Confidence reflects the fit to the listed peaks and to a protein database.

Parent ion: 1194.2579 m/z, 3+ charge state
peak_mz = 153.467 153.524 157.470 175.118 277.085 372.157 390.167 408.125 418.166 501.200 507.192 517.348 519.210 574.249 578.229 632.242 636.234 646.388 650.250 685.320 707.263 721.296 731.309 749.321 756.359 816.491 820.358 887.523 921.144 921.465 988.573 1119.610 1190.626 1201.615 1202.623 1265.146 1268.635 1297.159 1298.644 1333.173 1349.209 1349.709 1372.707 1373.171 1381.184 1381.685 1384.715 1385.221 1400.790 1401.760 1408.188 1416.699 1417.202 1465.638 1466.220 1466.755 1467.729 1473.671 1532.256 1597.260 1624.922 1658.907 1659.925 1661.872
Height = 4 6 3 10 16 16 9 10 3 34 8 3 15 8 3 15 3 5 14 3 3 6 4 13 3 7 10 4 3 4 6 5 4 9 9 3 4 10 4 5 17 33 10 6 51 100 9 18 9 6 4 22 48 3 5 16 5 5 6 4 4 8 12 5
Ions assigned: 175.118 -> y1; 277.085 -> internal M(+15.99)E; 372.157 -> b3-H2O; 390.167 -> b3; 408.125 -> internal M(+15.99)EM; 501.200 -> b4-H2O; 507.192 -> internal M(+15.99)EMV; 517.348 -> y4; 519.210 -> b4; 632.242 -> b5-H2O; 646.388 -> y5; 650.250 -> b5; 685.320 -> b6-CH4SO; 731.309 -> b6-H2O; 749.321 -> b6; 756.359 -> b7-CH4SO; 816.491 -> y7; 820.358 -> b7; 887.523 -> y8; 988.573 -> y9; 1119.610 -> y10; 1268.635 -> y24²⁺; 1297.159 -> y25²⁺; 1349.209 -> y27-CH4SO²⁺; 1349.709 -> y27-CH4SO²⁺ M+1; 1372.707 -> y27-NH3²⁺; 1381.184 -> y27²⁺; 1381.685 -> y27²⁺ M+1; 1384.715 -> y28-CH4SO²⁺; 1385.221 -> y28-CH4SO²⁺ M+1; 1400.790 -> y13; 1408.188 -> y28-NH3²⁺; 1416.699 -> y28²⁺; 1417.202 -> y28²⁺ M+1; 1658.907 -> y16
Suggested sequence: EIM(+15.99)EMVAPAGPM(+15.99)YQAGTLSGNPLAMTAGIETLKR
Estimated confidence: 90%
Not ruled out: -
Modifications: oxidation on M3 and oxidation on M12; Monoisotopic mass: 3579.7445 Da; Error: +2.0 ppm; Share of listed intensity explained: 78%; Organism: Marchantia polymorpha

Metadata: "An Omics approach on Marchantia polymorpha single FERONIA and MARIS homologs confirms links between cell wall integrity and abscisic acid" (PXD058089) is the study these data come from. The sample analysed here came from Marchantia polymorpha. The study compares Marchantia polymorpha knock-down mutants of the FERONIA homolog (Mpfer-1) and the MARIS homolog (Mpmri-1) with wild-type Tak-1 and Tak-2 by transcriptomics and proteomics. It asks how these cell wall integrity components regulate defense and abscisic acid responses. Sample details: run type: fraction series; material: thallus with rhizoids; pooled conditions: Tak-1, Tak-2, Mpfer-1, Mpmri-1; extract: strong cation exchange fractionation; fraction: SCX fraction 7. The proteins had been digested by trypsin. Instrument: Q Exactive Plus (fragmentation by HCD).